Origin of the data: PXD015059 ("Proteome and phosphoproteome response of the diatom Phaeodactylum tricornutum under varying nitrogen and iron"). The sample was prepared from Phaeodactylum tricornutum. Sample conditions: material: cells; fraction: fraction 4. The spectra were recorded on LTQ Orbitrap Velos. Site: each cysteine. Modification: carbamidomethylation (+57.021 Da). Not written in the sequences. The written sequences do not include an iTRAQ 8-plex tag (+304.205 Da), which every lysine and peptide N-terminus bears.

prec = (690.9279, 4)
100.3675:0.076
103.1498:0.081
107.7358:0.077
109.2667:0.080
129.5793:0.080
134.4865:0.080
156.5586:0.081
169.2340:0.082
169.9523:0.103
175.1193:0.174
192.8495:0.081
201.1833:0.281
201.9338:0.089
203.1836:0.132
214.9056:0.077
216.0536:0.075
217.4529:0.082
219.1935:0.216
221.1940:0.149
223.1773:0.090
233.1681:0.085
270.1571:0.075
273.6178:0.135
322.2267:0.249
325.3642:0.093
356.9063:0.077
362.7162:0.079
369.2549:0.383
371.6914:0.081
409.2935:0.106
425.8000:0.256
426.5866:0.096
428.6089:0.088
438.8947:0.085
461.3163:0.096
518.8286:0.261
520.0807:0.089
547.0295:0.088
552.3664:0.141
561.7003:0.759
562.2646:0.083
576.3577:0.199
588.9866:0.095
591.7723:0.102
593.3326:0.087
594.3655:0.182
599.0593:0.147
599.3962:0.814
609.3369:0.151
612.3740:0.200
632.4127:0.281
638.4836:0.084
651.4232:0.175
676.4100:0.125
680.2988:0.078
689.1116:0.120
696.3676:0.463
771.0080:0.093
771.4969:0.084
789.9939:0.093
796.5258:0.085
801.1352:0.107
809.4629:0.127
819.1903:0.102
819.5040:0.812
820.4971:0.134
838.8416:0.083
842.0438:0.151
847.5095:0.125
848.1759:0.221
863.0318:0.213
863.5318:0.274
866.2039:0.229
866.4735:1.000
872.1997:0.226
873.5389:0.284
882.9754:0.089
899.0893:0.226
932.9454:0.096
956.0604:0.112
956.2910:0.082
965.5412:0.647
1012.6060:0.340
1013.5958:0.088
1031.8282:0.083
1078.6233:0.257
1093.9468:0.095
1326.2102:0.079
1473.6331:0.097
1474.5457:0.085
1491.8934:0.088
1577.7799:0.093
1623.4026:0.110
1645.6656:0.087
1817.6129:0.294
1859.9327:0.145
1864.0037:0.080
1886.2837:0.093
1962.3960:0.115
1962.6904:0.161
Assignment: KIADKTLLVGLSSTVFR, 99%
Modified residues: only the fixed ones | Molecular formula: C105[13C]21H218N31[15N]3O33 | Calculated mass: 2759.7041 Da | Measured neutral mass: 2759.682 Da | Order not shown by the fragments: K5-L7, S13-F16
Peak assignments:
- 175.1193: y(1)
- 369.2549: b(1)^2
- 425.8000: b(2)^2
- 461.3163: b(3)^2
- 518.8286: b(4)^2
- 561.7003: b(7)^3
- 599.3962: b(8)^3
- 609.3369: y(5)
- 632.4127: b(9)^3
- 651.4232: b(10)^3
- 689.1116: b(11)^3
- 696.3676: y(6)
- 809.4629: y(7)
- 842.0438: b(7)^2
- 863.0318: y(13)^2
- 863.5318: y(13)^2 isotope
- 866.4735: y(8)
- 956.0604: y(15)^2
- 965.5412: y(9)
- 1012.6060: y(16)^2
- 1078.6233: y(10)